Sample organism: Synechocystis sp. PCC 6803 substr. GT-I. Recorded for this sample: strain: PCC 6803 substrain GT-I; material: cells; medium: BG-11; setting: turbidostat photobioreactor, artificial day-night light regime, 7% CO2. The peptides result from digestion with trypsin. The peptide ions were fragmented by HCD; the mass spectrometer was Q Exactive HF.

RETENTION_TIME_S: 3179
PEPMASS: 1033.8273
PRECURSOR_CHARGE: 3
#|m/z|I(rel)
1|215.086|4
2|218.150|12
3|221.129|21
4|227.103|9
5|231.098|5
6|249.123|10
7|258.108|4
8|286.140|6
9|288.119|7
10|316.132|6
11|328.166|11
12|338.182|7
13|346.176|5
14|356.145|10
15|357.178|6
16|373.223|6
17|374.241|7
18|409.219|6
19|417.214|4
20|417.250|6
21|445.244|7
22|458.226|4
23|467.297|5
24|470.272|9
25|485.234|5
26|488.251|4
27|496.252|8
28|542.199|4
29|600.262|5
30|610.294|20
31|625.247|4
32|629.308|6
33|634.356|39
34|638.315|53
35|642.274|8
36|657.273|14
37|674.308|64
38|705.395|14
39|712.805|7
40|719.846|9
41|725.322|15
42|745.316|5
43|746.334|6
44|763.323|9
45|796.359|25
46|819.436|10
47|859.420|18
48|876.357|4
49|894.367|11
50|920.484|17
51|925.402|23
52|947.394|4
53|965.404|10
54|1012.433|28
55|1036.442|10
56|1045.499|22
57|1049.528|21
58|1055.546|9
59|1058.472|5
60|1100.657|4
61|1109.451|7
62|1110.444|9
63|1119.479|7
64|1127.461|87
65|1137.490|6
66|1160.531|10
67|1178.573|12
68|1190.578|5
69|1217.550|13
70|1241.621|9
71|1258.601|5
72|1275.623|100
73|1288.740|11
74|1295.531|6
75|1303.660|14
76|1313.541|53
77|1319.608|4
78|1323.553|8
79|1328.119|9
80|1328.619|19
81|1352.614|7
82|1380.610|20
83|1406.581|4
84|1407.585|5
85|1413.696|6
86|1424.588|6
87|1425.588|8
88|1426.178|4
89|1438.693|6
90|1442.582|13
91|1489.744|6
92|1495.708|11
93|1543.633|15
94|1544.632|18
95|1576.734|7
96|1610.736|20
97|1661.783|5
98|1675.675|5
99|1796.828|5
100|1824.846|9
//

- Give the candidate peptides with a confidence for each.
  FTPVPFKEEDLWN[Deamidated]GYPEETNAPYGVAK 0.99

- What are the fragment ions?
  y2 at 218.150 | y4 at 374.241 | y6 at 634.356 | y7 at 705.395 | y8 at 819.436 | y9 at 920.484 | y10 at 1049.528 | y11 at 1178.573 | y12 at 1275.623 | y12++ at 638.315 | y13 at 1438.693 | y13++ at 719.846 | y14 at 1495.708 | y15 at 1610.736 | y16 at 1796.828 | y23++ at 1328.119 | y25++ at 1426.178 | b2 at 249.123 | b3 at 346.176 | b4 at 445.244 | b10 at 1190.578 | b11 at 1303.660 | b12 at 1489.744 | b14 at 1661.783 | b15 at 1824.846 | y12-NH3 at 1258.601 | y12-H2O++ at 629.308 | y23-NH3++ at 1319.608 | b3-H2O at 328.166 | a2 at 221.129 | a4 at 417.250 | internal-PEE at 356.145 | internal-PFK at 373.223 | internal-PYGV at 417.214 | internal-PYGVA at 488.251 | internal-PEETNA at 642.274 | internal-PFKEED at 746.334 | y23++ isotope at 1328.619